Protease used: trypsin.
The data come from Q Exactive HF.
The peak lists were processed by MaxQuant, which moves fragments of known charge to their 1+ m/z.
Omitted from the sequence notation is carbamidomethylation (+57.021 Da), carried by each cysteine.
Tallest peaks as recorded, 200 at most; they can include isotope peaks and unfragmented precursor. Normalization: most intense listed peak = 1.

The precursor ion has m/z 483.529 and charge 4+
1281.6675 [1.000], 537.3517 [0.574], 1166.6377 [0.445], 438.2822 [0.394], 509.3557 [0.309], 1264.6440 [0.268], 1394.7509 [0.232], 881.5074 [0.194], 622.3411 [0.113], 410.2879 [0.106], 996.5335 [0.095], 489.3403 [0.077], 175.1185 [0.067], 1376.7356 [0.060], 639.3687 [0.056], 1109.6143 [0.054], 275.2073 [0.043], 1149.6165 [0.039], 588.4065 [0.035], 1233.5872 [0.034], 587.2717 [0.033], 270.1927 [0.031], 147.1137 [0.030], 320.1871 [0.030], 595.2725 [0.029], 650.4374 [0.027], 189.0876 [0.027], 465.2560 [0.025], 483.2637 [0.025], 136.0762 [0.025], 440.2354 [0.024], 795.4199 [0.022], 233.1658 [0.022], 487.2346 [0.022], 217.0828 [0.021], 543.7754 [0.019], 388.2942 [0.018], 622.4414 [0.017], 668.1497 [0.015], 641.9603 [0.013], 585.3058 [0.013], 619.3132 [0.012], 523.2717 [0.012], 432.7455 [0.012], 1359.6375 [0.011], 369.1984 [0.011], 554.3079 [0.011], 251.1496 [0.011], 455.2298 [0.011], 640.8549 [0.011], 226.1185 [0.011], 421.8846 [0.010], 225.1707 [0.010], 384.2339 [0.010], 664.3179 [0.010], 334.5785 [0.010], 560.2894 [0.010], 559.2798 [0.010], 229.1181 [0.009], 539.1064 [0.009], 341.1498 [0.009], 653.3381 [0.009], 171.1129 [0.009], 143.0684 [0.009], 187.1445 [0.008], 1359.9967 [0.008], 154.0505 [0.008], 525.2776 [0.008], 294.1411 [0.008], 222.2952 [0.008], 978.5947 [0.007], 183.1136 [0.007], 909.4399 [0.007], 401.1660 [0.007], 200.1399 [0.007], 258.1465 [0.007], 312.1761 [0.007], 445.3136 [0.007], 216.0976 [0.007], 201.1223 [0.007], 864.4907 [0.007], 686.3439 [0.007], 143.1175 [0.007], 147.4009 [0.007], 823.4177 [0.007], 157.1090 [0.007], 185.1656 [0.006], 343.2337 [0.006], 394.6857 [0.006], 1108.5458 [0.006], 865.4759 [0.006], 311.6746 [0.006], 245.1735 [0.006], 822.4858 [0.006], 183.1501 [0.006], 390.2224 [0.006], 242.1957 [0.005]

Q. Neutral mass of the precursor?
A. Evaluating 4 × (m/z − 1.00728) gives 1930.087 Da.

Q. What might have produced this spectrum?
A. RIPAVIN[Deamidated]GLDNKPPNRR (99%)

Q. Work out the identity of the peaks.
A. 1281.6675 (y11); 537.3517 (b5); 1166.6377 (y10); 438.2822 (b4); 509.3557 (a5); 1264.6440 (y11-NH3); 1394.7509 (y12); 881.5074 (y7); 622.3411 (y5-NH3); 410.2879 (a4); 996.5335 (y8); 175.1185 (y1); 1376.7356 (y12-H2O); 639.3687 (y5); 1109.6143 (y9); 1149.6165 (y10-NH3); 270.1927 (b2); 320.1871 (y5^2); 650.4374 (b6); 465.2560 (int PPNR); 622.4414 (a6); 432.7455 (y7-NH3^2); 384.2339 (y6^2); 229.1181 (int IN[Deamidated]); 171.1129 (int AV); 401.1660 (int N[Deamidated]GLD); 201.1223 (int IN[Deamidated]-CO); 143.1175 (int AV-CO); 157.1090 (y1-H2O); 311.6746 (y5-NH3^2); 822.4858 (b8); 242.1957 (a2)